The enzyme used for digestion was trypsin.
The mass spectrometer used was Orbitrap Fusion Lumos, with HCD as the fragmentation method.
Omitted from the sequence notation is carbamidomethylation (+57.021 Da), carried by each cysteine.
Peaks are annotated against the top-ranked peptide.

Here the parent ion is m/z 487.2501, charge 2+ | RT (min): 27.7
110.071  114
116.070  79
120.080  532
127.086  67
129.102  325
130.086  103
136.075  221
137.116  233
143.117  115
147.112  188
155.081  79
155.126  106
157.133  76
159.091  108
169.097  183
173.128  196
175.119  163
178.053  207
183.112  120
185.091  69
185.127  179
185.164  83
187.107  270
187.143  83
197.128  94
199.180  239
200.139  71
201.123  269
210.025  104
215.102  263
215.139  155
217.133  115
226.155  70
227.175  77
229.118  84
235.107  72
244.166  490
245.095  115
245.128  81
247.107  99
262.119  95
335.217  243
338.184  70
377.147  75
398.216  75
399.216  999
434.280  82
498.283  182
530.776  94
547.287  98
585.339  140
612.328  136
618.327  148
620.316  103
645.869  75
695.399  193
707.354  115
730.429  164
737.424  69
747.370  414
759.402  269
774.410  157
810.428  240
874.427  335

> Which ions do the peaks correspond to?
155.126 y1 +K[+8.0142] | 399.216 y3 +PM[+15.9949] | 498.283 y4 +V | 612.328 y5 +N | 759.402 y6 +F | 874.427 y7 +D | 215.102 b2 +VD | 137.116 y1-H2O | 335.217 y3-CH4SO | 695.399 y6-CH4SO | 810.428 y7-CH4SO | 187.107 a2 | 377.147 int DFN | 120.080 imm(F)

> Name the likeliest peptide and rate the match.
* VDFNVPM[+15.9949]K[+8.0142], almost certain

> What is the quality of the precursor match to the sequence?
Expected m/z 487.2488; deviation +2.7 ppm.

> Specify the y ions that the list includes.
y1, y3, y4, y5, y6 and y7.

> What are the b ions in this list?
b2.